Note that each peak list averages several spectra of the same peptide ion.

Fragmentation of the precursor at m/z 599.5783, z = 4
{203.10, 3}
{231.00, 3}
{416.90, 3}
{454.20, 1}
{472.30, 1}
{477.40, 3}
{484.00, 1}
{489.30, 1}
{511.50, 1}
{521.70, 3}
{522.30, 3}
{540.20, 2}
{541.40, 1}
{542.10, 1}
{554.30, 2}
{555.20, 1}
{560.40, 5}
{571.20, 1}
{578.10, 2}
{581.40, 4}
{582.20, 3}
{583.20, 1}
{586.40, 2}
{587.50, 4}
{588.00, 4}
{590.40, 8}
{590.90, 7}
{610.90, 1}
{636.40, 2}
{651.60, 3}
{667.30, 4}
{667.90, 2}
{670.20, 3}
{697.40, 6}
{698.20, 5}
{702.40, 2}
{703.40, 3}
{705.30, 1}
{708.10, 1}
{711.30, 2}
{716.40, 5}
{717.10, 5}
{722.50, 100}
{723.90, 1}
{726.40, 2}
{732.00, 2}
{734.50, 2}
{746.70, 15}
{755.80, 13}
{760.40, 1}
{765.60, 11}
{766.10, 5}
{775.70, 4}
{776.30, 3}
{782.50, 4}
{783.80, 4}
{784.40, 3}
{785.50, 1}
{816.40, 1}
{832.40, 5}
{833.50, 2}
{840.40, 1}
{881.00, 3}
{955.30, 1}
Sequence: MVGGVTPGKGGTTHLGLPVFNTVR - 99%
Mods: none
Molecular formula: C106H175N31O30S
Calculated monoisotopic mass: 2394.2842 Da
Backbone bonds with an ion: 4 of 23
Protein match: Succinate--CoA ligase [ADP-forming] subunit alpha (sucD, P0AGE9)
Residues: 35-58
Identified fragments: 722.50 y22^3+, 755.80 y23^3+, 832.40 y7, 782.50 b17^2+, 231.00 b2, 203.10 a2, 636.40 y5, 833.50 y7 iso1

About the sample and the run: The biological material was derived from Escherichia coli. Fragmentation was done with CID. The fragment scans are low resolution (about ±0.5 m/z).